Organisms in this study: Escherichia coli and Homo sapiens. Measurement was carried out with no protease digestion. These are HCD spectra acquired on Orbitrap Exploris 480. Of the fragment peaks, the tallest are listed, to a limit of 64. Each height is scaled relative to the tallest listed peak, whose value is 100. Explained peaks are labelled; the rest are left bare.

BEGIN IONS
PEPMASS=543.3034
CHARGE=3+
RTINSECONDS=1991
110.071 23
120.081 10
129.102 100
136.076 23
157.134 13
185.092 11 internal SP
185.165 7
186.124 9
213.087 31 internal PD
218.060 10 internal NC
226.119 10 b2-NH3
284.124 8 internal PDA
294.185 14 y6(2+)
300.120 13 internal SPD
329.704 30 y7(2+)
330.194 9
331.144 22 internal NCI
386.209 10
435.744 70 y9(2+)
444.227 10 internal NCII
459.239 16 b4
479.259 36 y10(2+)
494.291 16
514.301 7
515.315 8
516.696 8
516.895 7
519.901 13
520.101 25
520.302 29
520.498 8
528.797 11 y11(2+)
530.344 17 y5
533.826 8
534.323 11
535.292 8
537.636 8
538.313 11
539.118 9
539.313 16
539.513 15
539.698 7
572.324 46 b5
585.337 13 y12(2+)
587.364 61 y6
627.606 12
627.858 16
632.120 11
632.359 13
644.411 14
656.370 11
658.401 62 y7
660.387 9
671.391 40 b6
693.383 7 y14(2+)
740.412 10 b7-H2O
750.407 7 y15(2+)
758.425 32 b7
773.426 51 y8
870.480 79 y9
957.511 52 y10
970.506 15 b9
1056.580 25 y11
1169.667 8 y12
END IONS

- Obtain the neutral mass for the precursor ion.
  It is 1626.888 Da, since (m/z − 1.00728) × 3 gives that value.

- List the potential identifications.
  #1 KNCIIVSPDAGGAKRV | near certain

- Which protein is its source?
  Ribose-phosphate pyrophosphokinase 2 (PRPS2, P11908, Homo sapiens), residues 163 to 178 (not unique: other genes encoding it, 1).